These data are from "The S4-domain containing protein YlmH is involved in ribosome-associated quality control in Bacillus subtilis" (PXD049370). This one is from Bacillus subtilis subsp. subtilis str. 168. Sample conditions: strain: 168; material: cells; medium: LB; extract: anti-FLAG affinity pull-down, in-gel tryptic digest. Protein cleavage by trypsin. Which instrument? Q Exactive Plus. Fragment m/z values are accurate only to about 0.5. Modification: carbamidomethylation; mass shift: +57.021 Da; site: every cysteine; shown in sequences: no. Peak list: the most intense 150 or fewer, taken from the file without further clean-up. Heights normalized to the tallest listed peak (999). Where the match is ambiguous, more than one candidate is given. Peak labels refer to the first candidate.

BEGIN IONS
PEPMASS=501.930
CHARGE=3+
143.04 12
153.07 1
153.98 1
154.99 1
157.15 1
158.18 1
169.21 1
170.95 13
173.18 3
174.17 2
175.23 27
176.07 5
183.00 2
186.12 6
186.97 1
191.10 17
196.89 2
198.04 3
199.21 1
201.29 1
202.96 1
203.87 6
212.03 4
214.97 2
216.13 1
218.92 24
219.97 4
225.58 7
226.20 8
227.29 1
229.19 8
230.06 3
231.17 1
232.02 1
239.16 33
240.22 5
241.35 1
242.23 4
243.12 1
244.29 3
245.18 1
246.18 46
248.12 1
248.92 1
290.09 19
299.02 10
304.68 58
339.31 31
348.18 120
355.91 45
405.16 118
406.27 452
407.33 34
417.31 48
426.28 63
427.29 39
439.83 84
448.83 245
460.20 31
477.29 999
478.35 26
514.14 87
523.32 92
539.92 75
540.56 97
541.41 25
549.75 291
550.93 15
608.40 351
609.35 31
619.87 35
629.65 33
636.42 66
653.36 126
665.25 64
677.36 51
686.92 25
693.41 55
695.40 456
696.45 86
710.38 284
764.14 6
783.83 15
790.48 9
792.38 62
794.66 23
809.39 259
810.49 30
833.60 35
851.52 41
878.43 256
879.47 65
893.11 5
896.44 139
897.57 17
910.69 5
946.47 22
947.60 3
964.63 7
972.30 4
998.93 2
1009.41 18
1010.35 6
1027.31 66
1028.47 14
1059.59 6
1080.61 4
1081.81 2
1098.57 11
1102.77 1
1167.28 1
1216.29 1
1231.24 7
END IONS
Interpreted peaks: 175.23 y1, 239.16 y4 2+, 246.18 y2, 304.68 y5 2+, 348.18 y6 2+, 405.16 b9 2+, 406.27 y3, 407.33 y3 M+1, 417.31 y8-H2O 2+, 426.28 y8 2+, 439.83 b10-H2O 2+, 448.83 b10 2+, 460.20 y4-NH3, 477.29 y4, 478.35 y4 M+1, 514.14 b11 2+, 523.32 b6-NH3, 540.56 b12-H2O 2+ or b6, 549.75 b12 2+, 608.40 y5, 609.35 y5 M+1, 636.42 b7-NH3, 653.36 b7, 665.25 b14 2+, 677.36 y6-H2O, 686.92 y14-H2O 2+, 693.41 b8-NH3, 695.40 y6, 696.45 y6 M+1, 710.38 b8, 792.38 b9-NH3, 809.39 b9, 810.49 b9 M+1, 851.52 y8, 878.43 b10-H2O, 896.44 b10, 897.57 b10 M+1, 946.47 y9-H2O, 947.60 y9-H2O M+1
Proposed sequence: LGANAILGVSMACAR, secure, 99%
Modified residues: only the fixed ones
Explained intensity: 87%
Protein: Enolase (eno, P37869)
Precursor neutral mass: 1502.768 Da